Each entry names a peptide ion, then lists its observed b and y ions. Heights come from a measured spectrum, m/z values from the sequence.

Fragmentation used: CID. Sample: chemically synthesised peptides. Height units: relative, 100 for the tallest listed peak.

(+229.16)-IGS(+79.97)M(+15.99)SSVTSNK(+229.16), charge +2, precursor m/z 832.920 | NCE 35
343.254=4.00 [b1+]
376.276=7.00 [y1+]
400.276=5.00 [b2+]
490.319=3.00 [y2+]
567.274=2.00 [b3+]
577.351=10.00 [y3+]
661.797=2.00 [y10++]
678.398=13.00 [y4+]
777.467=11.00 [y5+]
801.342=100.00 [b5+]
864.499=7.00 [y6+]
951.531=9.00 [y7+]
987.442=1.00 [b7+]
1088.490=2.00 [b8+]
1098.566=18.01 [y8+]
1265.565=2.00 [y9+]
1289.565=3.00 [b10+]
1322.586=1.00 [y10+]

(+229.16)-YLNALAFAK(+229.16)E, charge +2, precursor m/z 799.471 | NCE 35
393.234=28.00 [b1+]
505.318=24.00 [y2+]
506.318=24.00 [b2+]
546.816=1.00 [y8++]
576.355=30.00 [y3+]
603.358=1.00 [y9++]
620.361=39.99 [b3+]
691.398=77.98 [b4+]
723.424=50.00 [y4+]
725.945=100.00 [b9++]
794.461=3.00 [y5+]
804.482=18.01 [b5+]
875.519=43.99 [b6+]
907.545=32.01 [y6+]
978.582=21.00 [y7+]
1022.587=22.00 [b7+]
1092.625=36.01 [y8+]
1093.624=33.01 [b8+]
1205.709=28.00 [y9+]

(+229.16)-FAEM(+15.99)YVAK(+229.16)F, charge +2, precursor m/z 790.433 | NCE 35
377.239=22.00 [b1+]
448.276=18.01 [b2+]
523.344=21.00 [y2+]
577.318=41.99 [b3+]
594.381=56.01 [y3+]
602.318=1.00 [y8++]
693.450=32.01 [y4+]
707.894=100.00 [b8++]
724.354=9.00 [b4+]
856.513=20.00 [y5+]
887.417=11.00 [b5+]
986.485=15.00 [b6+]
1003.548=13.00 [y6+]
1057.523=11.00 [b7+]
1132.591=8.00 [y7+]
1203.628=14.00 [y8+]

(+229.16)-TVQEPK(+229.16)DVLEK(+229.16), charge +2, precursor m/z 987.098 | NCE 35
331.218=4.00 [b1+]
376.276=39.99 [y1+]
416.753=2.00 [y5++]
430.286=7.00 [b2+]
505.318=15.00 [y2+]
558.345=16.00 [b3+]
595.381=5.00 [y6++]
618.402=12.00 [y3+]
628.866=27.00 [b7++]
643.908=100.00 [y7++]
687.387=68.02 [b4+]
708.429=5.00 [y8++]
717.471=40.99 [y4+]
734.942=6.00 [b9++]
772.458=10.00 [y9++]
799.464=25.00 [b10++]
821.993=20.00 [y10++]
832.498=27.00 [y5+]
1141.698=7.00 [b6+]
1256.725=72.02 [b7+]
1286.808=81.01 [y7+]
1355.793=6.00 [b8+]
1415.851=21.00 [y8+]
1468.878=14.00 [b9+]
1543.910=8.00 [y9+]
1597.920=31.01 [b10+]
1642.978=5.00 [y10+]

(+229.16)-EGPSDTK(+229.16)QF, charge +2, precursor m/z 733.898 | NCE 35
294.145=1.00 [y2+]
359.213=23.00 [b1+]
416.234=9.00 [b2+]
513.287=2.00 [b3+]
554.795=1.00 [y8++]
587.329=26.00 [b7++]
600.319=5.00 [b4+]
651.403=58.01 [y3+]
715.346=100.00 [b5+]
752.450=79.98 [y4+]
816.394=5.00 [b6+]
867.477=6.00 [y5+]
954.509=3.00 [y6+]
1051.562=15.00 [y7+]
1108.584=37.01 [y8+]
1173.652=2.00 [b7+]

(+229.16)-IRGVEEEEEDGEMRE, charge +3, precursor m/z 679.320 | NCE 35
278.692=1.00 [b3++]
304.162=4.00 [y2+]
328.226=2.00 [b4++]
343.254=1.00 [b1+]
392.748=10.00 [b5++]
433.171=3.00 [y7++]
435.202=28.00 [y3+]
457.269=16.00 [b6++]
497.693=2.00 [y8++]
499.355=4.00 [b2+]
521.790=20.00 [b7++]
556.377=8.00 [b3+]
562.214=2.00 [y9++]
564.245=7.00 [y4+]
586.311=26.00 [b8++]
621.266=50.00 [y5+]
650.833=28.00 [b9++]
655.445=10.00 [b4+]
708.346=100.00 [b10++]
736.293=17.00 [y6+]
736.857=11.00 [b11++]
740.791=2.00 [y12++]
769.302=2.00 [y13++]
784.488=5.00 [b5+]
801.378=66.02 [b12++]
847.352=3.00 [y14++]
865.336=12.00 [y7+]
866.898=10.00 [b13++]
913.530=2.00 [b6+]
944.949=2.00 [b14++]
994.378=8.00 [y8+]
1042.573=3.00 [b7+]
1123.421=4.00 [y9+]
1171.616=2.00 [b8+]
1252.463=2.00 [y10+]

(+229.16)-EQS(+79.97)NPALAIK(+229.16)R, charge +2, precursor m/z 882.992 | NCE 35
359.213=16.00 [b1+]
450.813=2.00 [y6++]
487.271=16.00 [b2+]
499.340=1.00 [y7++]
532.377=13.00 [y2+]
556.361=64.01 [y8++]
639.860=6.00 [y9++]
645.461=24.00 [y3+]
654.270=10.00 [b3+]
703.890=10.00 [y10++]
716.498=25.00 [y4+]
768.313=29.00 [b4+]
795.936=15.00 [b10++]
829.582=20.00 [y5+]
865.365=100.00 [b5+]
900.619=3.00 [y6+]
936.403=6.00 [b6+]
997.672=41.99 [y7+]
1049.487=15.00 [b7+]
1111.715=68.02 [y8+]
1120.524=14.00 [b8+]
1233.608=35.01 [b9+]
1278.713=14.00 [y9+]
1406.772=9.00 [y10+]
1590.866=12.00 [b10+]

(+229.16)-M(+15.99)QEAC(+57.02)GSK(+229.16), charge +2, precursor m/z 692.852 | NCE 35
376.276=26.00 [y1+]
377.206=12.00 [b1+]
463.308=9.00 [y2+]
504.753=9.00 [y7++]
505.264=15.00 [b2+]
520.329=41.99 [y3+]
634.307=73.00 [b3+]
680.360=50.00 [y4+]
705.344=27.00 [b4+]
751.397=100.00 [y5+]
865.375=9.00 [b5+]
880.440=28.00 [y6+]
922.396=8.00 [b6+]
1008.498=36.01 [y7+]
1009.428=28.00 [b7+]

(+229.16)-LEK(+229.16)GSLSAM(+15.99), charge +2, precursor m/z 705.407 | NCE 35
343.254=6.00 [b1+]
437.206=1.00 [y4+]
443.792=3.00 [b4++]
472.297=12.00 [b2+]
487.308=12.00 [b5++]
543.850=23.00 [b6++]
581.260=1.00 [y6+]
587.366=50.98 [b7++]
622.884=100.00 [b8++]
829.555=5.00 [b3+]
886.576=2.00 [b4+]
938.518=7.00 [y7+]
973.608=3.00 [b5+]
1067.560=6.00 [y8+]
1086.692=6.00 [b6+]
1173.724=4.00 [b7+]
1244.761=3.00 [b8+]

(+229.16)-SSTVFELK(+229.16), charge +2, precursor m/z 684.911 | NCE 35
317.202=16.00 [b1+]
376.276=100.00 [y1+]
404.234=12.00 [b2+]
483.297=2.00 [y6++]
489.360=91.99 [y2+]
505.282=42.99 [b3+]
526.813=1.00 [y7++]
604.350=56.01 [b4+]
618.402=37.01 [y3+]
751.419=31.01 [b5+]
765.471=87.99 [y4+]
864.539=36.01 [y5+]
880.461=81.98 [b6+]
965.587=24.00 [y6+]
993.545=42.99 [b7+]
1052.619=26.00 [y7+]